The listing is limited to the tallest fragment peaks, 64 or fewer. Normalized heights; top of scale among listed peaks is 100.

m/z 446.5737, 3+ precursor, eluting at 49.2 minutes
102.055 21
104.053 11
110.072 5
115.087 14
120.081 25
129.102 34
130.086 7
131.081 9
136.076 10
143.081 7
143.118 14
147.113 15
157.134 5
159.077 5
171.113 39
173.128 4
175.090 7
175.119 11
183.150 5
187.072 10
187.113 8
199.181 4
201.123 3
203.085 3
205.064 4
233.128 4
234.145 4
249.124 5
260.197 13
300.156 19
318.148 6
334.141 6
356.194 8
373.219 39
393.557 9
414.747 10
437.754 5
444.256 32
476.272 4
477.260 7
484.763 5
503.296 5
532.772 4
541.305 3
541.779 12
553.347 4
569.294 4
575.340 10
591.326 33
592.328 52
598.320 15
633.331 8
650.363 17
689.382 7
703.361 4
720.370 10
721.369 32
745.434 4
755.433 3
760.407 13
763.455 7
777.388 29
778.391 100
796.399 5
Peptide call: AALEAERYLSSK
Reliability: fairly confident
Monoisotopic mass: 1336.6987 Da
Precursor error: +0.4 ppm
Explained intensity: 18%
Bond coverage: 5 of 11
Ions assigned: 129.102 [y(1)-H2O+], 102.055 [E immonium], 147.113 [y(1)+], 598.320 [y(10)++], 115.087 [a(2)+], 541.779 [y(9)++], 136.076 [Y immonium], 130.086 [y(1)-NH3+], 477.260 [y(8)++], 143.081 [b(2)+], 234.145 [y(2)+], 532.772 [y(9)-H2O++]

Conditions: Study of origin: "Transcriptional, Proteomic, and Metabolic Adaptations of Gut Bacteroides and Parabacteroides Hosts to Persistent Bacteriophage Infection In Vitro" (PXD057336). Proteins were digested with trypsin. Instrument: Orbitrap Exploris 480 (fragmentation by HCD).